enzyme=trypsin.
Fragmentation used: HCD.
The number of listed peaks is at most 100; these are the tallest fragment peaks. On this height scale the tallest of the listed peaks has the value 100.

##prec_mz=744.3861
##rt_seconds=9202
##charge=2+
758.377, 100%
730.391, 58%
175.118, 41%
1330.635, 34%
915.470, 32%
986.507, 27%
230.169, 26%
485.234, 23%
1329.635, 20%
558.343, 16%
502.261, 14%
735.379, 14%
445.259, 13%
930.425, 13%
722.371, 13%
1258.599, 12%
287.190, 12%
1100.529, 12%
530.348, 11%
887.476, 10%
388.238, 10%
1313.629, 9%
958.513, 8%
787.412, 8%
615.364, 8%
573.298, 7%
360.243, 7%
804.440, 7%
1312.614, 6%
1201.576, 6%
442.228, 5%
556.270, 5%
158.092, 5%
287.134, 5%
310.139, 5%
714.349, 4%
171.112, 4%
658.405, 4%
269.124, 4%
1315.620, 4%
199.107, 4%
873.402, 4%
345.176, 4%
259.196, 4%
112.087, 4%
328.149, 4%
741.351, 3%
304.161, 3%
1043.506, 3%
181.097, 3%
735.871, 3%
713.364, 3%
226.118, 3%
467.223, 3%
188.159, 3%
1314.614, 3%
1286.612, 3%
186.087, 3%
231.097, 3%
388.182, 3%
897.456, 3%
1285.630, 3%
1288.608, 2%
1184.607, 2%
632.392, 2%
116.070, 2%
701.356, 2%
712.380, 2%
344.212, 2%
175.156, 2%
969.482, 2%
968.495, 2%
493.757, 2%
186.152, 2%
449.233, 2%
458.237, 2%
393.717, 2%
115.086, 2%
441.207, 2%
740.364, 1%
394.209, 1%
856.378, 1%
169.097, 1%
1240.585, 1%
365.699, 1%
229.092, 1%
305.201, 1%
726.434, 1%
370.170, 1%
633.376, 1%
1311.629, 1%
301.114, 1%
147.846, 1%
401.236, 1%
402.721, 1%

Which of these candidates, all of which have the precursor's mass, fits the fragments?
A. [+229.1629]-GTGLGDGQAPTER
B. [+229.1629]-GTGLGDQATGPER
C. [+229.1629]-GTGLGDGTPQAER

[+229.1629]-GTGLGDGQAPTER, choice A. Series b and y, matched ions: 21 for A, 17 for B and 18 for C.

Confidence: very high
Peak labels: 175.12 -> y1, 304.16 -> y2, 502.26 -> y4, 573.30 -> y5, 701.36 -> y6, 758.38 -> y7, 873.40 -> y8, 930.43 -> y9, 1043.51 -> y10, 1100.53 -> y11, 1201.58 -> y12, 287.19 -> b1, 388.24 -> b2, 445.26 -> b3, 558.34 -> b4, 615.36 -> b5, 730.39 -> b6, 787.41 -> b7, 915.47 -> b8, 986.51 -> b9, 1184.61 -> b11, 158.09 -> y1-NH3, 287.13 -> y2-NH3, 388.18 -> y3-NH3, 485.23 -> y4-NH3, 556.27 -> y5-NH3, 740.36 -> y7-H2O, 741.35 -> y7-NH3, 856.38 -> y8-NH3, 712.38 -> b6-H2O, 897.46 -> b8-H2O, 968.50 -> b9-H2O, 969.48 -> b9-NH3, 259.20 -> a1, 360.24 -> a2, 530.35 -> a4, 887.48 -> a8, 958.51 -> a9, 735.38 -> p-H2O++, 735.87 -> p-NH3++, 169.10 -> internal AP, 171.11 -> internal GL, 181.10 -> internal PT-H2O, 186.09 -> internal GQ, 199.11 -> internal PT, 231.10 -> internal TE, 301.11 -> internal DGQ, 310.14 -> internal PTE-H2O, 328.15 -> internal PTE, 112.09 -> imm R-NH3, 230.17 -> whole tag